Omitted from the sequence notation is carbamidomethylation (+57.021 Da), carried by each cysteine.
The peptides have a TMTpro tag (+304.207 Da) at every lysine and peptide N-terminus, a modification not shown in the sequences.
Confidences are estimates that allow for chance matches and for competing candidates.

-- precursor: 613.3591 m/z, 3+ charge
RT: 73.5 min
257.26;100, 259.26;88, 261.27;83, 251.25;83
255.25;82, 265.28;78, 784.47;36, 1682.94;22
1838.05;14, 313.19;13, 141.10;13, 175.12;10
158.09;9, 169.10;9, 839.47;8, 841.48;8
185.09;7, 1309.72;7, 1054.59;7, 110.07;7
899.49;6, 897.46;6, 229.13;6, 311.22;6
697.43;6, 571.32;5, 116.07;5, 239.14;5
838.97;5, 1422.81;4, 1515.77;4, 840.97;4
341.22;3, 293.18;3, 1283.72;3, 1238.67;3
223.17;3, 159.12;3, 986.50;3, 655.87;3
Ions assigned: y1-NH3 (158.09); y1 (175.12); b5(2+) (571.32); y6 (697.43); y7 (784.47); y8 (899.49); b4 (1054.59); b6 (1238.67); b7 (1309.72); b8 (1422.81); p (1838.05)
Peptide call: DKSDSPAIQLR
Match confidence: 90%
Formula: C67[13C]14H138N18[15N]4O25
Theoretical neutral mass: 1837.0555 Da
Error: +0.0 ppm
Matched intensity: 14%
Bond coverage: 7 of 10
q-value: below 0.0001
From protein: Paired amphipathic helix protein Sin3a (Sin3a, G3H0F0)
Species: Cricetulus griseus
Order not fixed by the main ion series: D1-S3, Q9-L10

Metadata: Source species: Cricetulus griseus. Experimental condition: run type: fraction series; strain: CHO-K1 GS; material: cells; extract: tryptic peptides, high pH reversed-phase fraction; fraction: fraction 3. enzyme=trypsin. Source instrument: timsTOF Pro.